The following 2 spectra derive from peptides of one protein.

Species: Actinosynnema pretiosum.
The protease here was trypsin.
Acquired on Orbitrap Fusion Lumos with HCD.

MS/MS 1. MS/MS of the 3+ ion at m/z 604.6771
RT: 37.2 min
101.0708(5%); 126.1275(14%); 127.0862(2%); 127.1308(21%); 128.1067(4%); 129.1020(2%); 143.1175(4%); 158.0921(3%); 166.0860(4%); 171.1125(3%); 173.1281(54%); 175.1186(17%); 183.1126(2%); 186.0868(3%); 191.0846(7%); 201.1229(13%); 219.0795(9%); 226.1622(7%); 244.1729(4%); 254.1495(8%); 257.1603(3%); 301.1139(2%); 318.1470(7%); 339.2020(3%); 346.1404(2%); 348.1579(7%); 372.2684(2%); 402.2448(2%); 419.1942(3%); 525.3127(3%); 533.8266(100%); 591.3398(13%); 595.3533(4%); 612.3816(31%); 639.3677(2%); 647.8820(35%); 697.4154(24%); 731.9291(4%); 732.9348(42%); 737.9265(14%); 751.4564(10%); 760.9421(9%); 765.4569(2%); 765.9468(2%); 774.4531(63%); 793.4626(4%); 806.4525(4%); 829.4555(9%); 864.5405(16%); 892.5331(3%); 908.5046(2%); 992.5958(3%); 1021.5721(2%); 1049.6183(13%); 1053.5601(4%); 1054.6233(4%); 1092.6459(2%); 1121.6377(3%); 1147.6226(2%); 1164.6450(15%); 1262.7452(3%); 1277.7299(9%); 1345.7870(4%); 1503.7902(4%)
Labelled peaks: 175.1186 = y1+ +R | 402.2448 = y3+ +QV | 612.3816 = y5+ +PI | 533.8266 = y9++ | 591.3398 = y10++ +N[Deamidated] | 647.8820 = y11++ +L | 697.4154 = y12++ +V | 732.9348 = y13++ +A | 806.4525 = y14++ +M[Oxidation] | 201.1229 = b2+ +TV | 348.1579 = b3+ +M[Oxidation] | 419.1942 = b4+ +A | 158.0921 = y1-NH3+ | 257.1603 = y2-NH3+ | 595.3533 = y5-NH3+ | 751.4564 = y6-NH3+ | 864.5405 = y7-NH3+ | 992.5958 = y8-NH3+ | 1049.6183 = y9-NH3+ | 525.3127 = y9-NH3++ | 1164.6450 = y10-NH3+ | 1277.7299 = y11-NH3+ | 639.3677 = y11-NH3++ | 774.4531 = y14-CH4SO++ | 183.1126 = b2-H2O+ | 173.1281 = a2+ | 143.1175 = int(AV-CO) | 171.1125 = int(AV) | 186.0868 = int(GQ) | 191.0846 = int(M[Oxidation]A-CO) | 219.0795 = int(M[Oxidation]A) | 301.1139 = int(N[Deamidated]GQ) | 318.1470 = int(VM[Oxidation]A) | 339.2020 = int(PIQ) | 101.0708 = imm Q
Sequence: TVM[Oxidation]AVLN[Deamidated]GQLRPIQVR
ID confidence: 99%

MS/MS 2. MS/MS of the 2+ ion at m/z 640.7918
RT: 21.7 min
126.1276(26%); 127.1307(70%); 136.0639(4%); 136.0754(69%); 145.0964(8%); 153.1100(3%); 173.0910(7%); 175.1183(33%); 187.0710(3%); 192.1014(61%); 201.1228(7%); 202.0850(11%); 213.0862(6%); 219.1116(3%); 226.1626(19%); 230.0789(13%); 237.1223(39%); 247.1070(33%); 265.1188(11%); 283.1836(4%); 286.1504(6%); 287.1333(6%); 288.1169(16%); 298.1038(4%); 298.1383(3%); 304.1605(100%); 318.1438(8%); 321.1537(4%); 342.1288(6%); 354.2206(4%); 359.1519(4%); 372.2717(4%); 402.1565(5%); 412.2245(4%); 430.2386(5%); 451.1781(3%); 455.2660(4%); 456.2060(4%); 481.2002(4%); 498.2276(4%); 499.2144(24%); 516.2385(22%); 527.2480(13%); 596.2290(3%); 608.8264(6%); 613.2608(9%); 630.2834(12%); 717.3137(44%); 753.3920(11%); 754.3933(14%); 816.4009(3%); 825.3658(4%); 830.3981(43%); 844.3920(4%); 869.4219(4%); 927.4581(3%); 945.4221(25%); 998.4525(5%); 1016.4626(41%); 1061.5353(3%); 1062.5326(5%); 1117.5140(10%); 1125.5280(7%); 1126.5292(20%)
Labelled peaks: 175.1183 = y1+ +R | 304.1605 = y2+ +E | 516.2385 = y4+ +PD | 630.2834 = y5+ +N | 717.3137 = y6+ +S | 830.3981 = y7+ +L | 945.4221 = y8+ +D | 1016.4626 = y9+ +A | 1117.5140 = y10+ +T | 265.1188 = b2+ +YT | 451.1781 = b4+ +AD | 286.1504 = y2-H2O+ | 287.1333 = y2-NH3+ | 402.1565 = y3-NH3+ | 498.2276 = y4-H2O+ | 499.2144 = y4-NH3+ | 613.2608 = y5-NH3+ | 998.4525 = y9-H2O+ | 247.1070 = b2-H2O+ | 318.1438 = b3-H2O+ | 237.1223 = a2+ | 145.0964 = int(TA-CO) | 173.0910 = int(TA) | 187.0710 = int(AD) | 201.1228 = int(LS) | 213.0862 = int(PD) | 288.1169 = int(TAD) | 342.1288 = int(PDE) | 136.0754 = imm Y
Sequence: YTADLSNPDER
ID confidence: 99%

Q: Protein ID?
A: Pyruvate carboxylase (KCV87_26065, A0AA45R2K7).

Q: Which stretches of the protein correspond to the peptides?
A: YTADLSNPDER (669-679), TVMAVLNGQLRPIQVR (1023-1038).

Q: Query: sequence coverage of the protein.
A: 27 out of 1125 residues (2%).